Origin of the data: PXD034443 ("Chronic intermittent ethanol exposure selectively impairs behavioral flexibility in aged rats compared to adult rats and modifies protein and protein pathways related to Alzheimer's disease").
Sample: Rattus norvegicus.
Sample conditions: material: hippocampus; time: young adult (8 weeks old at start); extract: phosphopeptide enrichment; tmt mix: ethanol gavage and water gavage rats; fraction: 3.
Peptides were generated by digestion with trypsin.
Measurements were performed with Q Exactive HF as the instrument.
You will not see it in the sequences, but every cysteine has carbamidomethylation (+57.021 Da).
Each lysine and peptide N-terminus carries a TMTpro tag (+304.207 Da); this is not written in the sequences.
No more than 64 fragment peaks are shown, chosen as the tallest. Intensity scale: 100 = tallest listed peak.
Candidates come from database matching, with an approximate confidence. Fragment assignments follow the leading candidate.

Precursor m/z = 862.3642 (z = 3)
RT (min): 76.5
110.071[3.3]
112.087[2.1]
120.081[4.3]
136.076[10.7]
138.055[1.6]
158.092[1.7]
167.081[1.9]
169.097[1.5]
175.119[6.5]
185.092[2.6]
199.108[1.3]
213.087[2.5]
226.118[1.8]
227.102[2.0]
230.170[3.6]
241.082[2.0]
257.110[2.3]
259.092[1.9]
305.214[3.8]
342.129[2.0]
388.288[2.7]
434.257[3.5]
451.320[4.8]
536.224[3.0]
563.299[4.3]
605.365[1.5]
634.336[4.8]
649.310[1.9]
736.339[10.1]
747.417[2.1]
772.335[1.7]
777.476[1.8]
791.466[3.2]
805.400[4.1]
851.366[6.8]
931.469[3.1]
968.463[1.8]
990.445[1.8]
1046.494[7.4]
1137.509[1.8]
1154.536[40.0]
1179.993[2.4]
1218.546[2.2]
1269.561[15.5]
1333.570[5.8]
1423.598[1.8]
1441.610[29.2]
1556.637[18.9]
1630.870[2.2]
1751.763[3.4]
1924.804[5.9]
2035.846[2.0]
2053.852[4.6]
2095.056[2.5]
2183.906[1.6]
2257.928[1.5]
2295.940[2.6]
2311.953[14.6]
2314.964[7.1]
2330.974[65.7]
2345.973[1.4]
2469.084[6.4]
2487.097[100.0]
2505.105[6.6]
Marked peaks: y1 +R at 175.12 | y4 +SNC at 536.22 | y5 +L at 649.31 | y6 +S at 736.34 | y7 +D at 851.37 | y9 +FR at 1154.54 | y10 +D at 1269.56 | y12 +GD at 1441.61 | y13 +D at 1556.64 | b1 +E at 434.26 | b2 +E at 563.30 | b3 +A at 634.34 | b4 +L at 747.42 | y1-NH3 at 158.09 | y8-NH3 at 990.45 | y9-NH3 at 1137.51 | y12-H2O at 1423.60 | y17-H3PO4 at 1924.80 | y18-H3PO4 at 2053.85 | b6-H3PO4 at 931.47 | b7-H3PO4 at 1046.49 | b9-H3PO4 at 1218.55 | b10-H3PO4 at 1333.57 | b13-H3PO4 at 1751.76 | immonium R-NH3 at 112.09 | immonium F at 120.08 | cleaved tag at 305.21
Proposed sequence: EEALS(+79.97)DDGDDFRDSLSNCR
Probability: 99%
Next best: none found
Modifications: phosphorylation on S5
Elemental formula: C94[13C]7H159N28[15N]2O45PS
Monoisotopic mass: 2584.0709 Da
Backbone bonds with an ion: 13 of 18
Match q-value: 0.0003
Species: Rattus norvegicus
Observed mass: 2584.071 Da